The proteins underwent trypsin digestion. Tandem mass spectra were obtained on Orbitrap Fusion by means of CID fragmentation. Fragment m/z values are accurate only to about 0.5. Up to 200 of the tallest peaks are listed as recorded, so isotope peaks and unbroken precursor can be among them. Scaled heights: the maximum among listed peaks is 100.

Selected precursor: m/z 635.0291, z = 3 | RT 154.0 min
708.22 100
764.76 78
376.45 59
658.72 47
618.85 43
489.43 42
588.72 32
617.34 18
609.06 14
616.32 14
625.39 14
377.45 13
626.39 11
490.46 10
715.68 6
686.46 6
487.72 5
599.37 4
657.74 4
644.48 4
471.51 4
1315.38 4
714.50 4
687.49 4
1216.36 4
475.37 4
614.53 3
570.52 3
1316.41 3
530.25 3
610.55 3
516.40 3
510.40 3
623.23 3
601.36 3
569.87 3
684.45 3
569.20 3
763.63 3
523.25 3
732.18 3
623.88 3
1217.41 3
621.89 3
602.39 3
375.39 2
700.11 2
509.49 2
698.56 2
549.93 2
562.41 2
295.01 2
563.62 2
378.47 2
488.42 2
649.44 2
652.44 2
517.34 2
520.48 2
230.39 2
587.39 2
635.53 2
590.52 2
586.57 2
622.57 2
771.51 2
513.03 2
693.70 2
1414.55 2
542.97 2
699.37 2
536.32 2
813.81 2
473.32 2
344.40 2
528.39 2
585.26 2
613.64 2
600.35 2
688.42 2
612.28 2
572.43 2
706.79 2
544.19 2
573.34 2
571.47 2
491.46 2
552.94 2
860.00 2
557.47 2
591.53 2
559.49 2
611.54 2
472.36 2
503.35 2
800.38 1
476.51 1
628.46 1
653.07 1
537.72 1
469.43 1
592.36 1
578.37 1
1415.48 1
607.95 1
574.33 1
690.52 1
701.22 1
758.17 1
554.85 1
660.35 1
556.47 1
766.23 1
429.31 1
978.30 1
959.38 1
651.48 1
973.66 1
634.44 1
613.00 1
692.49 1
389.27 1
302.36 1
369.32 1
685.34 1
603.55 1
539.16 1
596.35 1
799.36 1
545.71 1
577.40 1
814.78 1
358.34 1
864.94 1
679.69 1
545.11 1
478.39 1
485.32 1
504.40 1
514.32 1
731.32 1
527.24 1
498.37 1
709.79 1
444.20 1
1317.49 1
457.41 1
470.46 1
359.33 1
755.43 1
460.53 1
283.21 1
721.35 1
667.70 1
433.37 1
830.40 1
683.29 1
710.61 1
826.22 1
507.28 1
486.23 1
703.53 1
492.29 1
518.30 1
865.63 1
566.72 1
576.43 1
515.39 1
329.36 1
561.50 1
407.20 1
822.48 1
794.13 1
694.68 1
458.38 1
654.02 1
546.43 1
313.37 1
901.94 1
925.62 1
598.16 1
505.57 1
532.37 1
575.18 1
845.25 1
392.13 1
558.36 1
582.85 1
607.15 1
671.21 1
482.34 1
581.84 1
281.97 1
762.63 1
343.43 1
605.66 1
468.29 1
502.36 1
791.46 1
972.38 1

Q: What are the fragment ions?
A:
376.45 → y1
377.45 → y1 isotope
489.43 → y2
490.46 → y2 isotope
588.72 → y3
599.37 → b5-NH3
600.35 → b5-NH3 isotope
609.06 → b11^2+
616.32 → b5
644.48 → y10^2+
658.72 → b12^2+
708.22 → b13^2+
764.76 → b14^2+

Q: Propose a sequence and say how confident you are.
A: IFQNLDGALDEVVLK[+229.1629]
Conf.: 99%